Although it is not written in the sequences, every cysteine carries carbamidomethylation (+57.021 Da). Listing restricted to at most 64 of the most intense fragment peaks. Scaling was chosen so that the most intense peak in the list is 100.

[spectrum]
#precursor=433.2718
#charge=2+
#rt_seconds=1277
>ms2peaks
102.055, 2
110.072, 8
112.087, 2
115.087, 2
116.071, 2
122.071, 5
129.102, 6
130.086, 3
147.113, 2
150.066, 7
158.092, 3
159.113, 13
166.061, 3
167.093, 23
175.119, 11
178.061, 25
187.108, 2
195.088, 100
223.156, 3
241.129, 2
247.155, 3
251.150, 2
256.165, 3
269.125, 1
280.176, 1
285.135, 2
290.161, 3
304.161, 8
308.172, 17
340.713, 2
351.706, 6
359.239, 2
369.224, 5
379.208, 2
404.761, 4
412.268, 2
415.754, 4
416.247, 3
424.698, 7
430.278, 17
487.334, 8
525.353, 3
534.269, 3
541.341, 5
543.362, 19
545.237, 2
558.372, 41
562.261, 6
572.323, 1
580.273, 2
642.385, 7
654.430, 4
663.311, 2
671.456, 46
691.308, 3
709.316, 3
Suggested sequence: GHIAALRK [99%]
Modifications: none | Elemental formula: C38H68N14O9 | Theoretical neutral mass: 864.5294 Da | Share of listed intensity explained: 61% | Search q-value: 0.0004 | From protein: UDP-glucose 4-epimerase (GALE, Q14376) | Observed mass: 864.529 Da | Order taken from the database: A5-R7
Assigned peaks:
immonium H	110.07
immonium R-NH3	112.09
y1-H2O	129.10
y1-NH3	130.09
y1	147.11
a2	167.09
b2	195.09
internal-HI-CO	223.16
internal-HI	251.15
internal-IAA	256.17
a3	280.18
b3-H2O	290.16
b3	308.17
b7-NH3^2	351.71
b4	379.21
y7^2	404.76
internal-AALR	412.27
y4	487.33
y5-NH3	541.34
y5	558.37
y6-NH3	654.43
y6	671.46

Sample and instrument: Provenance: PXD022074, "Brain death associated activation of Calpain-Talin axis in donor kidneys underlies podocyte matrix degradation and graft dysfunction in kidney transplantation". Taxon: Homo sapiens. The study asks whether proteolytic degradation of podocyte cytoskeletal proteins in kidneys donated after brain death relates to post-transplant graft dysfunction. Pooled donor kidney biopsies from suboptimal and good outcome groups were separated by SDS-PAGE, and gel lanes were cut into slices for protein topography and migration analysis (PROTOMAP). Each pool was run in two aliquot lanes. Recorded for this sample: run type: fraction series; material: kidney cortex biopsy, pooled; fraction: gel slice 16. Protein cleavage by trypsin. Mass spectrometer: Q Exactive HF.